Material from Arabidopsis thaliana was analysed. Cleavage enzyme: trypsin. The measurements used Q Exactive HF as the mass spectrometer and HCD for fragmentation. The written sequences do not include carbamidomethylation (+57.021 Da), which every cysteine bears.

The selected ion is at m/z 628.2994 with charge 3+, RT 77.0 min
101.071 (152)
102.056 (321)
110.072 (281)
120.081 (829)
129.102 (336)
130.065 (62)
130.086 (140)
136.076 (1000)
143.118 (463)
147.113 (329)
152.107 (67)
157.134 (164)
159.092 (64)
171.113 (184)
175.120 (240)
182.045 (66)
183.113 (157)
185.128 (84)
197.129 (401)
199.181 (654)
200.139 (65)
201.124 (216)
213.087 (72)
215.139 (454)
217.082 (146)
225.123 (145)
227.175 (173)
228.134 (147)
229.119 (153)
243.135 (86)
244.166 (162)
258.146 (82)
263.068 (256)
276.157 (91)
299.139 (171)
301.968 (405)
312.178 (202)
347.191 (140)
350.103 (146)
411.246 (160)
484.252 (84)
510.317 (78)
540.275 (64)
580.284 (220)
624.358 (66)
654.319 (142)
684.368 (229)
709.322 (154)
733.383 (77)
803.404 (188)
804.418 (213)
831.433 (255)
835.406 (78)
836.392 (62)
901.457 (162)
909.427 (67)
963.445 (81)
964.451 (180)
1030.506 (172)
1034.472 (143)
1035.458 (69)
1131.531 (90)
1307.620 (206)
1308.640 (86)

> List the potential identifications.
LLDM(ox)SPDTYFSLHAEK, probability 0.99

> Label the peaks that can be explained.
147.113 -> y1 | 276.157 -> y2 | 347.191 -> y3 | 484.252 -> y4 | 684.368 -> y6 | 831.433 -> y7 | 1307.620 -> y11 | 654.319 -> y11(2+) | 227.175 -> b2 | 129.102 -> y1-18 | 130.086 -> y1-17 | 258.146 -> y2-18 | 199.181 -> a2 | 350.103 -> DM(ox)S internal | 102.056 -> E immonium | 110.072 -> H immonium | 120.081 -> F immonium | 136.076 -> Y immonium

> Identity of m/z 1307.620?
m/z 1307.620 is identified as y11, representing the last 11 residues (PDTYFSLHAEK), charge 1+.